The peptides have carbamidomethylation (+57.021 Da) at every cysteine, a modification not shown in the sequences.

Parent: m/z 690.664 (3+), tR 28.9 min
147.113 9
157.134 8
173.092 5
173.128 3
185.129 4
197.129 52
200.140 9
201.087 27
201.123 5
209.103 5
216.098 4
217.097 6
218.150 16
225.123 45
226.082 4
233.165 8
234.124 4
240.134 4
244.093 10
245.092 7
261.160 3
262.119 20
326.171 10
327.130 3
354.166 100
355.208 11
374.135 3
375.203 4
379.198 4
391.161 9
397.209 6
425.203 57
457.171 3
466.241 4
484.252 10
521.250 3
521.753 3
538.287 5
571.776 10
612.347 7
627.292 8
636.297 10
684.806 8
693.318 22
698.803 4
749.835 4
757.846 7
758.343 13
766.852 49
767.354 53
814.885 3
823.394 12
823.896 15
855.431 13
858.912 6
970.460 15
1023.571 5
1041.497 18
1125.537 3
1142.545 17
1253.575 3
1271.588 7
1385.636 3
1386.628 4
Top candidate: [-17.0265]-QIEAIFNETADNEKEHAK
Confidence in the match: confident, 99%
Other contenders: none found
Modifications: cyclisation to pyroglutamate on the N-terminus
Intensity explained: 94%
Backbone bonds with an ion: 15 of 17
Protein: Rubrerythrin (Cthe_0860, A3DDR5)
Protein's organism: Acetivibrio thermocellus
Assignments: {"147.113": "y1", "157.134": "internal AI-CO", "173.092": "internal TA", "185.129": "internal AI", "197.129": "a2", "200.140": "y2-H2O", "201.087": "internal EA", "201.123": "y2-NH3", "209.103": "internal HA", "216.098": "internal NE-CO", "218.150": "y2", "225.123": "b2", "226.082": "internal NE-H2O", "233.165": "internal IF-CO", "234.124": "internal FN-CO", "244.093": "internal NE", "261.160": "internal IF", "262.119": "internal FN", "326.171": "a3", "354.166": "b3", "355.208": "y3", "375.203": "internal IFN", "391.161": "internal FNE", "397.209": "a4", "425.203": "b4", "466.241": "y4-H2O", "484.252": "y4", "521.250": "y9++", "521.753": "y9++ isotope", "538.287": "b5", "571.776": "y10++", "612.347": "y5", "627.292": "y11-H2O++", "636.297": "y11++", "684.806": "y12-NH3++", "693.318": "y12++", "757.846": "y13-H2O++", "758.343": "y13-NH3++", "766.852": "y13++", "767.354": "y13++ isotope", "814.885": "y14-NH3++", "823.394": "y14++", "823.896": "y14++ isotope", "855.431": "y7", "858.912": "y15++", "970.460": "y8", "1041.497": "y9", "1142.545": "y10", "1253.575": "y11-H2O", "1271.588": "y11", "1385.636": "y12", "1386.628": "y12 isotope"}

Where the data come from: Sample conditions: organism: SEM1b microbial consortium (Ruminiclostridium thermocellum, Coprothermobacter proteolyticus, Methanothermobacter thermautotrophicus and others); material: cells from culture; medium: spruce cellulose medium; time: 13 h. Peptides were generated by digestion with trypsin. The instrument in this experiment was Q Exactive; ions were fragmented by HCD.